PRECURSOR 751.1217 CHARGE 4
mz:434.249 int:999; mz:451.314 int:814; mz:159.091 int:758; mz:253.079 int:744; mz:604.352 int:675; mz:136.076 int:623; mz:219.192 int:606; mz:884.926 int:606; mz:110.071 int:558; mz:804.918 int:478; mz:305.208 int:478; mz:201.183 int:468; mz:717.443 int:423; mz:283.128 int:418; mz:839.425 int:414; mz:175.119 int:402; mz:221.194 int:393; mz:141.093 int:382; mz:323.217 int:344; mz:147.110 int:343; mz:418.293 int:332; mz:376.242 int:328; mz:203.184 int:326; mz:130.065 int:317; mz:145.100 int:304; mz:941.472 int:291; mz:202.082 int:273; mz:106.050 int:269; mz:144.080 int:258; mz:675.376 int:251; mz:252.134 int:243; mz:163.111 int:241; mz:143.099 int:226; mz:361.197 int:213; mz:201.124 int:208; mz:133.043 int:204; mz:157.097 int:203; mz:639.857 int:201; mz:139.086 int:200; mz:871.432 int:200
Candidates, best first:
#1 [iTRAQ8plex]-AIDIPAQGHAASGDC[Carbamidomethyl]IVSGWGALTEGGS	high, 90%
Modified residues: an iTRAQ 8-plex tag on the N-terminus and carbamidomethylation on C15 | Formula: C121[13C]7H201N36[15N]O44S | Theoretical neutral mass: 3000.4554 Da | Error: +0.8 ppm | Matched intensity: 33% | Observed mass: 3000.458 Da
Assignments:
| m/z | ion |
|---|---|
| 106.05 | y1 |
| 376.24 | b1 |
| 604.35 | b3 |
| 717.44 | b4 |
| 639.86 | b10²⁺ |
| 675.38 | b11²⁺ |
| 804.92 | b14²⁺ |
| 884.93 | b15²⁺ |
| 941.47 | b16²⁺ |
| 202.08 | y3-H2O |
| 110.07 | imm(H) |
| 133.04 | imm(C(cam)) |
| 159.09 | imm(W) |

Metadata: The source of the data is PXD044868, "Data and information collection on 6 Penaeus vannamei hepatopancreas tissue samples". Organism of origin: Penaeus vannamei. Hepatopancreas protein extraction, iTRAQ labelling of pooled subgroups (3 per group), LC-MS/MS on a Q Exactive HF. Sample conditions: material: hepatopancreas; treatment: white spot syndrome virus infection; time: 12 h post infection. Digestion was done with trypsin. The instrument was Q Exactive HF.